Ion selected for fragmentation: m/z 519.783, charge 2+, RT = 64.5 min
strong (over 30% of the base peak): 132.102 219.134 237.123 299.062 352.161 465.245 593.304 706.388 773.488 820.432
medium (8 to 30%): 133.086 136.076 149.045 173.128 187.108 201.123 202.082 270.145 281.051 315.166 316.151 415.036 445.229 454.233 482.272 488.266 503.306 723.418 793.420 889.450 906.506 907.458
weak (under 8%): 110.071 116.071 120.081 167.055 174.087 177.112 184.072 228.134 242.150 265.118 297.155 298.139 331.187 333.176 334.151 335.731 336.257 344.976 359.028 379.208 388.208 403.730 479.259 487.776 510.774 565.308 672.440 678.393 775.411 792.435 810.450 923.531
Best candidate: DVHIQINSI
Confidence: 0.99
Elemental formula: C45H75N13O15
Intensity explained: 60%
Cleavages seen: 7 of 8
Species: Homo sapiens
Neutral mass: 1037.551 Da
Fragment ions: 110.071 is Imm-H, 132.102 is y1, 174.087 is int. NS-CO, 184.072 is int. NS-H2O, 187.108 is a2, 201.123 is y2-H2O, 202.082 is int. NS, 219.134 is y2, 228.134 is int. IN, 242.150 is int. IQ, 297.155 is b5++, 315.166 is y3-H2O, 316.151 is y3-NH3, 333.176 is y3, 334.151 is b3-H2O, 352.161 is b3, 379.208 is int. HIQ, 403.730 is y7-H2O++, 445.229 is b8-H2O++, 454.233 is b8++, 465.245 is b4, 510.774 is precursor-H2O++, 565.308 is a5, 593.304 is b5, 678.393 is a6, 706.388 is b6, 792.435 is a7, 820.432 is b7, 889.450 is b8-H2O, 906.506 is y8-NH3, 907.458 is b8, 923.531 is y8

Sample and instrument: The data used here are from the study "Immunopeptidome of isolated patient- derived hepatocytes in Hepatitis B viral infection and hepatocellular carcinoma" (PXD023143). Species sampled: Homo sapiens. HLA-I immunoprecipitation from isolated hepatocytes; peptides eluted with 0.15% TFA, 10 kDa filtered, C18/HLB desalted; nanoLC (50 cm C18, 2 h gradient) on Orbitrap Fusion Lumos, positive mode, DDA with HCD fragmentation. Sample conditions: extract: HLA-I bound peptides (immunoprecipitation). Enzyme field: none; sample not digested. Tandem mass spectra were obtained on Orbitrap Fusion Lumos by means of HCD fragmentation.